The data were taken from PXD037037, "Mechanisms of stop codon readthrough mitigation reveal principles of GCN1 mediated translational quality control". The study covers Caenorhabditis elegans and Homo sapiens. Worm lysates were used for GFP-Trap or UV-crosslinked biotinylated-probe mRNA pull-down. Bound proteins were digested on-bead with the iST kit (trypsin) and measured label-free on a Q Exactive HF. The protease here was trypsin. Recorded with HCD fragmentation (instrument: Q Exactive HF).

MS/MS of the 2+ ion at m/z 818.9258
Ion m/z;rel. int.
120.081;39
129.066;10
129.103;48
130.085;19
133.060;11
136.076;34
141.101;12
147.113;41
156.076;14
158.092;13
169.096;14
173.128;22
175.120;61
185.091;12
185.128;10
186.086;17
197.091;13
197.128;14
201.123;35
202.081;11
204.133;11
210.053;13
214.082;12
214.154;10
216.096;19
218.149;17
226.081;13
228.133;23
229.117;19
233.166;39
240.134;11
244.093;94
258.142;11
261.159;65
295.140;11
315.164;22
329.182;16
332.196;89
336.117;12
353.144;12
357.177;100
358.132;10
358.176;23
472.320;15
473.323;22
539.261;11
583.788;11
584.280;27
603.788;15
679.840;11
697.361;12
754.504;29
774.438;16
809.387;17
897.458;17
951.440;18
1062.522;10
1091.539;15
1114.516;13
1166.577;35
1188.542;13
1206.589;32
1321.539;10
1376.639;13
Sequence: IFAVN[+0.9840]GHSIIGENHK [0.99]
Formula: C73H113N21O22
Calculated mass: 1635.8369 Da
Bonds covered: 7 of 14
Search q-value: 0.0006
Protein's organism: Caenorhabditis elegans
Measured neutral mass: 1635.837 Da
Order taken from the database: I1-F2, G6-I9, G11-H14
Identified fragments:
120.08,immonium F
129.10,y1-18
130.09,y1-17
147.11,y1
233.17,a2
261.16,b2
332.20,b3
584.28,y5
603.79,y11^2
679.84,y13-18^2
697.36,y6
809.39,b8-18
1091.54,y10
1206.59,y11